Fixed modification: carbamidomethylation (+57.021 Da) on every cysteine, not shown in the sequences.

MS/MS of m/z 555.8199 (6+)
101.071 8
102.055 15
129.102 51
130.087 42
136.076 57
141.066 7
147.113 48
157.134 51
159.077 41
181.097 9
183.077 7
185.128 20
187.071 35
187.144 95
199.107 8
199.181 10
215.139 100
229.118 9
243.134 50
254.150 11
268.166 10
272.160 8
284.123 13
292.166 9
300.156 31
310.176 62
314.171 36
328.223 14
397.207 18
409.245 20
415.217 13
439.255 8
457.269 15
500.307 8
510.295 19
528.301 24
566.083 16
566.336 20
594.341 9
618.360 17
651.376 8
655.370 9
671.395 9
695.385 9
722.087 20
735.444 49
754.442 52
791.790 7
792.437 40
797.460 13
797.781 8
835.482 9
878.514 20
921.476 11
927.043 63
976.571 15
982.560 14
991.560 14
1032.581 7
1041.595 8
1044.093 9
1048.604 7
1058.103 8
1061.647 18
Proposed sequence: TLLEAIDAIEPPKRPTDKPLRLPLQDVYK
Confidence in the match: strong
Mods: none
Molecular formula: C152H253N39O44
Monoisotopic mass: 3328.8759 Da
Precursor error: -0.0 ppm
Matched intensity: 72%
Backbone bonds with an ion: 13 of 28
Taxon: Neurospora crassa
Peak identities:
101.071 8 immonium Q
102.055 15 immonium E
129.102 51 y1-H2O
130.087 42 y1-NH3
136.076 57 immonium Y
141.066 7 none
147.113 48 y1
157.134 51 internal AI-CO
159.077 41 internal DA-CO
181.097 9 internal PT-H2O
183.077 7 none
185.128 20 internal AI
187.071 35 internal DA
187.144 95 a2
199.107 8 internal PT
199.181 10 none
215.139 100 b2
229.118 9 internal ID
243.134 50 internal LE
254.150 11 none
268.166 10 none
272.160 8 none
284.123 13 none
292.166 9 y2-H2O
300.156 31 internal AID
310.176 62 y2
314.171 36 internal LEA
328.223 14 b3
397.207 18 none
409.245 20 y3
415.217 13 none
439.255 8 b4-H2O
457.269 15 b4
500.307 8 a5
510.295 19 b5-H2O
528.301 24 b5
566.083 16 none
566.336 20 y9 2+
594.341 9 none
618.360 17 none
651.376 8 none
655.370 9 none
671.395 9 y11 2+
695.385 9 internal PKRPTD
722.087 20 y18 3+
735.444 49 y12 2+
754.442 52 y19 3+
791.790 7 none
792.437 40 none
797.460 13 y20 3+
797.781 8 none
835.482 9 none
878.514 20 none
921.476 11 none
927.043 63 none
976.571 15 none
982.560 14 none
991.560 14 none
1032.581 7 none
1041.595 8 none
1044.093 9 none
1048.604 7 none
1058.103 8 none
1061.647 18 none

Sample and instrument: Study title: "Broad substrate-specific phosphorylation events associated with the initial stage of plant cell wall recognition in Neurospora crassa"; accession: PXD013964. The sample was obtained from Neurospora crassa. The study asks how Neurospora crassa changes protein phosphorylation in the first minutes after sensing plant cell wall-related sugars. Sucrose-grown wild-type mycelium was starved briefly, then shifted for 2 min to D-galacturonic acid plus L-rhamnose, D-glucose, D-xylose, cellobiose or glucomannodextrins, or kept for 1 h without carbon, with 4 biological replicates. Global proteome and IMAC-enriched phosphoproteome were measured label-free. Recorded for this sample: strain: FGSC 2489; genotype: wild type; medium: Vogel's salts, pre-grown on 2% sucrose; treatment: D-galacturonic acid + L-rhamnose; dose: 1 mM each; time: 2 minute. Protein digestion was performed with trypsin. Instrument | Q Exactive.